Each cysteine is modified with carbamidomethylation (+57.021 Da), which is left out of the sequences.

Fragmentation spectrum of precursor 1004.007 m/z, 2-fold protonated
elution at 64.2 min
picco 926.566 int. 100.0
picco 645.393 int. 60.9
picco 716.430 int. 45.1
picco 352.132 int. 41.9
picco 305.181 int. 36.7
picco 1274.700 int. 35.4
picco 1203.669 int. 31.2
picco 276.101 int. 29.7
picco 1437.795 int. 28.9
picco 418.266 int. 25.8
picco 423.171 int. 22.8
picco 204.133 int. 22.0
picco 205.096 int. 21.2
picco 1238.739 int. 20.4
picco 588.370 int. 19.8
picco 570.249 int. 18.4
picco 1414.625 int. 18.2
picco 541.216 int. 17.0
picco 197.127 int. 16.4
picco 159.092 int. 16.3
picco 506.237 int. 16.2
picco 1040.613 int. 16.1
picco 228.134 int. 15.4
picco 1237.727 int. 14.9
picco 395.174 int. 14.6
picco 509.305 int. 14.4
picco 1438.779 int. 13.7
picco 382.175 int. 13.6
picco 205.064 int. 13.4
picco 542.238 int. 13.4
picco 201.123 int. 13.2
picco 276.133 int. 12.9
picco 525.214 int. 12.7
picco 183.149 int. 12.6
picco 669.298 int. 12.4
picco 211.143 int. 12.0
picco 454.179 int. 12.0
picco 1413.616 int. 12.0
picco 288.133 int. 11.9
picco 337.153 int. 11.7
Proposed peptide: FGM[Oxidation]AFYAYNPLAGGILTGK, probability 50%; else FGM[Oxidation]AFYAYNPLAGGLLTGK, probability 50%
Assigned peaks (first sequence): y(10) (926.566) | y(7) (645.393) | y(8) (716.430) | b(3) (352.132) | y(3) (305.181) | y(13) (1274.700) | y(12) (1203.669) | internal-GM[Oxidation]A (276.101) | y(14) (1437.795) | y(4) (418.266) | b(4) (423.171) | y(2) (204.133) | b(2) (205.096) | y(6) (588.370) | b(5)-CH4SO (506.237) | y(11) (1040.613) | internal-GGI (228.134) | a(4) (395.174) | internal-PLAGGI (509.305) | internal-AFY (382.175) | internal-GM[Oxidation] (205.064) | internal-PL-CO (183.149) | b(6)-CH4SO (669.298) | internal-PL (211.143) | b(3)-CH4SO (288.133)

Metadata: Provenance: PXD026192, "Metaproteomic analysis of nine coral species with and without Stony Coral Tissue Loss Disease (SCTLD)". Proteins were proteolysed with trypsin. MS/MS acquired on Orbitrap Fusion Lumos.